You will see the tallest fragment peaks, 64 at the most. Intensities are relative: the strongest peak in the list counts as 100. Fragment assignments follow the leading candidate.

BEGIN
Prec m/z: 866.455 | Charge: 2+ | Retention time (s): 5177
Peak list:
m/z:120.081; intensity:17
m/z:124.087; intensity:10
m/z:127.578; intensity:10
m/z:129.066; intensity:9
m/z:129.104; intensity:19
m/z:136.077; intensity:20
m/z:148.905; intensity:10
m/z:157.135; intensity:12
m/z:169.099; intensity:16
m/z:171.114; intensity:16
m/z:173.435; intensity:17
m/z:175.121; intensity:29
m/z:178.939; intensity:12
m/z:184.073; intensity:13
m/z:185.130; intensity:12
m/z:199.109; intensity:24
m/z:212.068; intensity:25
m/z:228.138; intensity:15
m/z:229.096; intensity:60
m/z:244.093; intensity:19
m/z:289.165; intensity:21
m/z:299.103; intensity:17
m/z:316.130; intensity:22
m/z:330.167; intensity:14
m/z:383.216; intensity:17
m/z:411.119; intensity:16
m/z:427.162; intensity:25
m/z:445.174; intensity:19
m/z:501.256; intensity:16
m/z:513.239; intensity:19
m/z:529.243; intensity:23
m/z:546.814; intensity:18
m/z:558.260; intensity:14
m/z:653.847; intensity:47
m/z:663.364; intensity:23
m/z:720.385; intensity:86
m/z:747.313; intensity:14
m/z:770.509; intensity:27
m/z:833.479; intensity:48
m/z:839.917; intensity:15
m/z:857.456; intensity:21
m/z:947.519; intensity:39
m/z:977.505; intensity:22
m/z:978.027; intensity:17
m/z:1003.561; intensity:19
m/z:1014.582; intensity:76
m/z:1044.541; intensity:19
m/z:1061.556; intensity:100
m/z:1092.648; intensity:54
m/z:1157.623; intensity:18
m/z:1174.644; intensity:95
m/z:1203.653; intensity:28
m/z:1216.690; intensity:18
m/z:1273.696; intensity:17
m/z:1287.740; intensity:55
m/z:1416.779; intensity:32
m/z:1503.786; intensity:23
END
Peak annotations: 175.121: y1, 289.165: y2, 663.364: y5, 720.385: y6, 833.479: y7, 947.519: y8, 1061.556: y9, 1174.644: y10, 1287.740: y11, 1416.779: y12, 1503.786: y13, 229.096: b2, 316.130: b3, 445.174: b4, 558.260: b5, 1044.541: y9-NH3, 1157.623: y10-NH3, 212.068: b2-NH3, 299.103: b3-NH3, 427.162: b4-H2O, 857.456: precursor-H2O 2+, 171.114: internal LG, 228.138: internal LN, 330.167: internal SEL, 120.081: imm F
Likeliest peptide: NNSELLNNLGNFINR
Match confidence: 99%
Monoisotopic mass: 1730.8700 Da
Cleavages seen: 11 of 14
Protein match: Methionine--tRNA ligase, cytoplasmic (MARS1, P56192)
Protein positions: 642-656
Protein's organism: Homo sapiens
Precursor neutral mass: 1730.895 Da

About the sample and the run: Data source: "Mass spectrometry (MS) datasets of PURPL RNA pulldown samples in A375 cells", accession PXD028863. The origin of the sample is Homo sapiens. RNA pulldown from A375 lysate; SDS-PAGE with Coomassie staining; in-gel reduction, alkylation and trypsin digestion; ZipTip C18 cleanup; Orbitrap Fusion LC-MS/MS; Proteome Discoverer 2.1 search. Sample conditions: strain: A375; material: cell lysate; treatment: RNA pulldown bait PURPL RNA; extract: RNA pulldown, in-gel trypsin digest. Proteins were digested with trypsin. Instrument used: Orbitrap Fusion. Fragmentation used: HCD.